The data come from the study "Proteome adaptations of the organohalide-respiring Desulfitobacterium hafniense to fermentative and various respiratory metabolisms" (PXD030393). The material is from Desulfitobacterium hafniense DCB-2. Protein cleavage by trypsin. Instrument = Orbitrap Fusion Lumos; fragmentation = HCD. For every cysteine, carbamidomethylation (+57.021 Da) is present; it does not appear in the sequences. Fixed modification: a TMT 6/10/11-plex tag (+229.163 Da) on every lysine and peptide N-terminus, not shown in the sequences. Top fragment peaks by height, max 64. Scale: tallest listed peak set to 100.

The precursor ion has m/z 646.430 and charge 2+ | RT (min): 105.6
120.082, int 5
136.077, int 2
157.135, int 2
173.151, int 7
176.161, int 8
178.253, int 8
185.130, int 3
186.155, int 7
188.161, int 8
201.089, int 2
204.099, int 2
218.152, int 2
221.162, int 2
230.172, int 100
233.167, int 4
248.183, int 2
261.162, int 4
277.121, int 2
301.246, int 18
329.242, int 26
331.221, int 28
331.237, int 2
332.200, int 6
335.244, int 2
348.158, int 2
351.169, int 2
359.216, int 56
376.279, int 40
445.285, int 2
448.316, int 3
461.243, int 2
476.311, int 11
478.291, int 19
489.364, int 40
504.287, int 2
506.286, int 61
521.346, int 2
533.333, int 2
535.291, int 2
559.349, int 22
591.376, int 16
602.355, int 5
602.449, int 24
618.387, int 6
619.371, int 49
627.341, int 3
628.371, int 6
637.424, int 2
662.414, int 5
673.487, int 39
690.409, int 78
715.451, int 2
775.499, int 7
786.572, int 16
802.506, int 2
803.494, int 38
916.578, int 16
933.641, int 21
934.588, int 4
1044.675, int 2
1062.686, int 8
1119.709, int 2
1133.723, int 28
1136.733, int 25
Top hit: EFIAILK
Estimated confidence: possible
Next best: EFIALLK, possible
Neutral mass: 1290.845 Da
Fragment assignments for the first candidate: 120.08 is imm(F) | 157.14 is internal IA-CO | 185.13 is internal IA | 230.17 is whole tag | 233.17 is internal FI-CO | 261.16 is internal FI | 331.22 is a1 | 332.20 is internal FIA | 359.22 is b1 | 376.28 is y1 | 445.29 is internal FIAI | 478.29 is a2 | 489.36 is y2 | 506.29 is b2 | 591.38 is a3 | 602.45 is y3 | 619.37 is b3 | 637.42 is precursor-H2O 2+ | 662.41 is a4 | 673.49 is y4 | 690.41 is b4 | 775.50 is a5 | 786.57 is y5 | 803.49 is b5 | 916.58 is b6 | 933.64 is y6